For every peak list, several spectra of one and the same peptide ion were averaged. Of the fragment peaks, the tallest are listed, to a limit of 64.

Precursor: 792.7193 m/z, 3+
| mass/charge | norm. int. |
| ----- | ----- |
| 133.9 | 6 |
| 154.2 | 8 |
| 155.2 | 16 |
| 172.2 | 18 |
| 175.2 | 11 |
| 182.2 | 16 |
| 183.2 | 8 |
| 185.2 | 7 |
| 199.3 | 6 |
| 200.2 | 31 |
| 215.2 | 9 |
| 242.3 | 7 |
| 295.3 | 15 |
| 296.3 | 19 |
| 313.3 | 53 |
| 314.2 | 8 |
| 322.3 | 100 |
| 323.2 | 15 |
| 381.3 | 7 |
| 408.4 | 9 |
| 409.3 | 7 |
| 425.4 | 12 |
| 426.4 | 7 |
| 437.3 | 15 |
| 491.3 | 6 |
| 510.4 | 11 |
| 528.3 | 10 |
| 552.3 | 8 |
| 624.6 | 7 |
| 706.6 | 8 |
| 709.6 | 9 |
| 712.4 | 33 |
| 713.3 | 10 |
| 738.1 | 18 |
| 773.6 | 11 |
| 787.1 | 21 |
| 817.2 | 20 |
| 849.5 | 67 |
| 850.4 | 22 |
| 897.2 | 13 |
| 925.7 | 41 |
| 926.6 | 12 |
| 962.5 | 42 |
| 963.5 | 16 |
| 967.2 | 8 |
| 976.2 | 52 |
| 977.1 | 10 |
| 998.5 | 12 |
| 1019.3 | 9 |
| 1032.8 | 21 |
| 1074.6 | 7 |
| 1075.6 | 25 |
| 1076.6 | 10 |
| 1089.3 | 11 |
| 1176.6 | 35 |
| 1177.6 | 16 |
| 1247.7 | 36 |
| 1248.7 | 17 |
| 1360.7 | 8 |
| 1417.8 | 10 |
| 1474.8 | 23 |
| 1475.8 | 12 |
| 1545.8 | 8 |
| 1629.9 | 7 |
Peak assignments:
322.3	y2
849.5	y6
313.3	b3
976.2	y18^2+
962.5	y7
925.7	y17^2+
1247.7	y10
1176.6	y9
712.4	y5
200.2	b2
1075.6	y8
1474.8	y13
850.4	y6 iso1
1032.8	y19^2+
787.1	precursor-H2O^3+
817.2	y15^2+
296.3	b3-NH3
172.2	a2
738.1	y13^2+
1248.7	y10 iso1
182.2	b2-H2O
1177.6	y9 iso1
963.5	y7 iso1
295.3	b3-H2O
437.3	y3
897.2	y16^2+
998.5	b11-H2O
1475.8	y13 iso1
425.4	y6^2+
1089.3	y20^2+
510.4	b5-NH3
773.6	y14^2+
175.2	y1
1417.8	y12
1076.6	y8 iso1
713.3	y5 iso1
1019.3	b20-H2O^2+
709.6	y12^2+
408.4	b4-H2O
967.2	y18-H2O^2+
1545.8	y14
552.3	y4
1360.7	y11
426.4	b4
624.6	y10^2+
Top candidate: QALLTGC[Carbamidomethyl]SAGGLATLLHC[Carbamidomethyl]DDFR
Match confidence: very strong
Alternatives: none found
Explained intensity: 86% | Cleavages seen: 20 of 21

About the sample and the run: Sample source (organism): Zea mays. The fragmentation method was HCD. Fragment m/z values are accurate only to about 0.5.